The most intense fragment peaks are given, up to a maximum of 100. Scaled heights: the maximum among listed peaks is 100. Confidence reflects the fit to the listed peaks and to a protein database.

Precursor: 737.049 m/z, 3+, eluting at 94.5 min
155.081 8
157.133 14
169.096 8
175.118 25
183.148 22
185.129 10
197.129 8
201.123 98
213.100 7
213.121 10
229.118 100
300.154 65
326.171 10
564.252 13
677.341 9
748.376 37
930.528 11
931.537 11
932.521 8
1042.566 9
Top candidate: IDASSAGPVPLDGPAIALC(cam)TAGR, probable
Modifications: carbamidomethylation on C19
Elemental formula: C94H157N27O32S
Bonds covered: 6 of 22
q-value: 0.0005
Measured neutral mass: 2208.125 Da
Residues whose order the peaks leave open: I1-D2, S4-I16, C19-G22
Ion assignments: b2 (229.118), a2 (201.123), b3 (300.154), y7 (748.376), y1 (175.118), int(AI-CO) (157.133), y5 (564.252), int(PLD) (326.171), int(AI) (185.129), y6 (677.341), int(PA) (169.096), int(GP) (155.081), int(PV) (197.129)

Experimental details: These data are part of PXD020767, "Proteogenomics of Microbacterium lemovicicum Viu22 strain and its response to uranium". Sample species: Microbacterium sp. LEw-1055. Sample conditions: strain: Viu22. Proteins were proteolysed with trypsin. The mass spectrometer used for acquisition was Q Exactive HF.